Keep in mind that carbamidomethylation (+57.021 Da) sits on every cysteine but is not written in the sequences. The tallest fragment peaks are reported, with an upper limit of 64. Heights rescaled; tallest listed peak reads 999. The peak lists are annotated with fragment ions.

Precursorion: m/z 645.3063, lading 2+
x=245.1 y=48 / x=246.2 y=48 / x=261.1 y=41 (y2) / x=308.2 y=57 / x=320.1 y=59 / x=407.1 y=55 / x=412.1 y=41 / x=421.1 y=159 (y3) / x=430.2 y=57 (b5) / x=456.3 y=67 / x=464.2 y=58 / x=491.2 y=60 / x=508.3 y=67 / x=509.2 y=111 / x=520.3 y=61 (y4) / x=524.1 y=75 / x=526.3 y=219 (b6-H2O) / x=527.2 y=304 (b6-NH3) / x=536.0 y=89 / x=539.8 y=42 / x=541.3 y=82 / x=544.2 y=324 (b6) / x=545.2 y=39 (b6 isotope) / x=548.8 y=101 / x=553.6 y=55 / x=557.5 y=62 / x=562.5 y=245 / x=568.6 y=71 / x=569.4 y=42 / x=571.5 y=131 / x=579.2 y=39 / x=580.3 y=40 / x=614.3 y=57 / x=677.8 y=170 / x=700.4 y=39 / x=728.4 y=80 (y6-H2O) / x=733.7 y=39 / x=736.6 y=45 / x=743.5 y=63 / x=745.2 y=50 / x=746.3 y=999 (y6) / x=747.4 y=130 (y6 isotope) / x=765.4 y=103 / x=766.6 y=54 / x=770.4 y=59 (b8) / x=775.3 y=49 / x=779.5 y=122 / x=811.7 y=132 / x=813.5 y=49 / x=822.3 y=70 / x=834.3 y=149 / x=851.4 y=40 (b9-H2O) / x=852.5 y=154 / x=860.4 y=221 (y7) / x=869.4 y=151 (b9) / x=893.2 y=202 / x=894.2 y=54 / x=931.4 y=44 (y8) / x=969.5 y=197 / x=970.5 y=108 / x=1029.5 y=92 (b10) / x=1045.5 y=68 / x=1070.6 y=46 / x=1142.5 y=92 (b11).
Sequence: VSTAANPEVCLE
Certainty: 0.99
Lower-ranked matches: n/a
Modifications: only the fixed ones; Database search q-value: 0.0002; Protein match: Elongation factor 3 (tef3, O94489); Position in protein: 336-347; Protein's organism: Schizosaccharomyces pombe; Order not fixed by the main ion series: V1-A4, P7-E8

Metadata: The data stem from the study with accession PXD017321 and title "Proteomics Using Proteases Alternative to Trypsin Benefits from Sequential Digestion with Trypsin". The sample is from Schizosaccharomyces pombe OY26. The sample: strain: oy26; material: whole cell lysate; extract: in-gel digest with GluC. The enzyme used for digestion was Glu-C. Instrument: LTQ Orbitrap Elite; fragmentation: CID. The fragment scans are low resolution (about ±0.5 m/z).